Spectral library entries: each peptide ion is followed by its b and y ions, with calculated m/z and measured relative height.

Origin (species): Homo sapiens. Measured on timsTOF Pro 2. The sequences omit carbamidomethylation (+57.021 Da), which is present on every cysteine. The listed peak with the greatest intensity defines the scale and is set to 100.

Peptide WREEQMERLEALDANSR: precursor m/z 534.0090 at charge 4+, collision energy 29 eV
343.19 25 b(2)
376.19 42 y(3)
447.23 26 y(4)
562.26 68 y(5)
573.26 31 b(8)++
601.27 26 b(4)
629.80 36 b(9)++
637.33 29 y(11)++
675.34 27 y(6)
694.32 100 b(10)++
702.85 7 y(12)++
729.33 35 b(5)
729.84 31 b(11)++
746.38 17 y(7)
766.88 41 y(13)++
786.39 20 b(12)++
831.40 32 y(14)++
843.90 56 b(13)++
860.37 21 b(6)
879.42 46 b(14)++

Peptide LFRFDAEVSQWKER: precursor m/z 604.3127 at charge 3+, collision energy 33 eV
309.67 77 y(4)++
417.22 87 y(6)++
432.26 78 y(3)
466.75 84 y(7)++
533.27 100 b(9)++
618.34 48 y(4)
679.36 54 b(5)
746.39 63 y(5)
750.39 70 b(6)
833.43 44 y(6)
879.44 59 b(7)
932.49 26 y(7)
978.50 40 b(8)
1061.54 31 y(8)

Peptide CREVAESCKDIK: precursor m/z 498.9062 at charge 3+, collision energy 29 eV
260.20 83 y(2)
373.17 53 b(6)++
375.22 41 y(3)
446.18 31 b(3)
503.32 65 y(4)
545.25 53 b(4)
560.75 99 b(9)++
616.29 57 b(5)
618.26 63 b(10)++
663.35 40 y(5)
674.80 49 b(11)++
745.33 100 b(6)
750.38 55 y(6)
832.36 41 b(7)
879.42 29 y(7)
950.46 15 y(8)

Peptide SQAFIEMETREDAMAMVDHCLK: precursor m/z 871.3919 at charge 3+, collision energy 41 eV
216.10 39 b(2)
287.14 64 b(3)
420.23 27 y(3)
434.20 47 b(4)
487.23 13 y(8)++
547.29 37 b(5)
557.29 62 y(4)
588.27 73 y(10)++
661.81 38 b(11)++
672.31 51 y(5)
676.33 42 b(6)
754.84 51 b(13)++
771.38 24 y(6)
788.36 25 y(13)++
820.36 60 b(14)++
838.88 47 y(14)++
855.88 31 b(15)++
902.42 44 y(7)
903.40 12 y(15)++
968.92 58 y(16)++
970.93 71 b(17)++
973.46 32 y(8)
1028.44 45 b(18)++
1033.44 99 y(17)++
1037.46 41 b(9)
1089.99 73 y(18)++
1104.50 58 y(9)
1163.52 100 y(19)++
1175.54 29 y(10)
1193.56 32 b(10)
1199.04 73 y(20)++
1233.53 47 b(21)++
1290.56 50 y(11)
1419.61 25 y(12)
1508.67 43 b(13)

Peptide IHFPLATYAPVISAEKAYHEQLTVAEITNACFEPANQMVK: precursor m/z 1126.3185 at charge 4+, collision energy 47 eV
377.22 52 y(3)
398.22 65 b(3)
619.32 39 y(5)
679.39 85 b(6)
704.82 65 y(12)++
705.89 27 b(13)++
755.34 71 y(13)++
787.41 100 y(7)
811.89 34 y(14)++
916.46 65 y(8)
943.50 36 b(8)
1063.52 67 y(9)
1223.55 52 y(10)
1240.65 44 b(22)++
1265.61 57 y(22)++
1294.59 48 y(11)
1382.66 39 y(24)++
1408.63 42 y(12)
1440.75 22 b(26)++
1497.29 39 b(27)++
1509.68 44 y(13)
1511.23 41 y(26)++

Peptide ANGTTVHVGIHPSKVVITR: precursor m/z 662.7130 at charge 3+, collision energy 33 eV
344.16 60 b(4)
389.25 32 y(3)
445.20 60 b(5)
450.29 65 y(8)++
488.32 51 y(4)
518.82 49 y(9)++
544.27 34 b(6)
544.29 87 b(11)++
575.36 44 y(10)++
587.39 17 y(5)
603.87 100 y(11)++
653.40 65 y(12)++
700.38 49 b(14)++
715.48 69 y(6)
721.93 71 y(13)++
771.47 73 y(14)++
780.40 49 b(8)
799.44 54 b(16)++
802.51 38 y(7)
821.99 65 y(15)++
837.42 86 b(9)
872.52 47 y(16)++
899.57 67 y(8)
901.03 80 y(17)++
950.51 18 b(10)
1087.56 68 b(11)
1206.73 46 y(11)
1305.80 64 y(12)

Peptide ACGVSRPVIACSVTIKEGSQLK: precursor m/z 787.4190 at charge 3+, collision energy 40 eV
289.10 50 b(3)
388.16 7 b(4)
395.23 52 y(7)++
414.21 43 b(8)++
451.77 42 y(8)++
475.29 46 y(4)
502.29 38 y(9)++
506.27 41 b(10)++
532.31 41 y(5)
551.83 47 y(10)++
586.29 26 b(11)++
595.34 35 y(11)++
629.81 37 b(12)++
631.30 44 b(6)
661.35 87 y(6)
675.36 24 y(12)++
679.34 51 b(13)++
729.86 58 b(14)++
786.41 52 b(15)++
789.45 27 y(7)
827.42 100 b(8)
850.45 31 b(16)++
865.48 31 y(16)++
902.53 26 y(8)
914.97 44 b(17)++
940.50 45 b(9)
987.05 24 y(18)++
1003.58 24 y(9)
1011.54 41 b(10)
1051.03 32 b(20)++
1065.09 39 y(20)++
1102.65 48 y(10)
1107.57 51 b(21)++
1171.57 38 b(11)
1189.68 32 y(11)
1258.60 6 b(12)
1349.71 5 y(12)
1357.67 35 b(13)
1458.72 12 b(14)
1571.80 13 b(15)

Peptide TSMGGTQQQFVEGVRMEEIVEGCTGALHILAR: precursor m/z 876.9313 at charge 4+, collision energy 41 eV
320.13 98 b(3)
377.15 80 b(4)
425.77 99 y(8)++
434.17 26 b(5)
472.32 63 y(4)
535.22 100 b(6)
556.31 91 y(10)++
584.82 7 y(11)++
609.38 46 y(5)
649.34 60 y(12)++
663.28 44 b(7)
698.87 66 y(13)++
722.47 41 y(6)
791.34 61 b(8)
793.50 44 y(7)
819.94 87 y(15)++
850.53 40 y(8)
869.41 44 b(16)++
951.57 29 y(9)
998.45 29 b(18)++
1054.99 41 b(19)++
1111.60 24 y(10)
1165.53 47 b(11)
1168.63 58 y(11)
1170.59 45 y(21)++
1297.67 33 y(12)
1396.74 31 y(13)

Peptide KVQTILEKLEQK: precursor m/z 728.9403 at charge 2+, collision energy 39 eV
275.17 44 y(2)
517.30 61 y(4)
570.36 100 b(5)
645.39 63 y(5)
683.45 37 b(6)
774.44 14 y(6)
812.49 8 b(7)
887.52 27 y(7)
940.58 32 b(8)
1000.60 25 y(8)
1101.65 33 y(9)
1182.71 56 b(10)
1229.71 52 y(10)
1328.78 40 y(11)

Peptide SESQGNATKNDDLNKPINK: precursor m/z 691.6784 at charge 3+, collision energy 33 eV
471.29 83 y(4)
599.39 77 y(5)
649.86 12 y(11)++
713.43 49 y(6)
735.90 79 y(13)++
792.92 88 y(14)++
821.43 97 y(15)++
826.51 27 y(7)
928.98 100 y(17)++
1360.60 11 b(13)

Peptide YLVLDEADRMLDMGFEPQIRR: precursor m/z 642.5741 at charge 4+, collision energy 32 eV
277.15 75 b(2)
335.21 100 y(5)++
376.22 78 b(3)
444.30 56 y(3)
567.30 39 y(9)++
604.33 19 b(5)
624.81 92 y(10)++
1096.53 8 y(18)++
1622.76 36 b(14)

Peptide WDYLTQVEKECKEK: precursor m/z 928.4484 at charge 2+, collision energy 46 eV
302.11 97 b(2)
465.18 68 b(3)
578.26 80 b(4)
679.31 68 b(5)
693.32 84 y(5)
807.37 69 b(6)
821.42 74 y(6)
906.44 88 b(7)
950.46 30 y(7)
1035.48 70 b(8)
1049.53 100 y(8)
1278.64 66 y(10)
1391.72 74 y(11)
1452.65 12 b(11)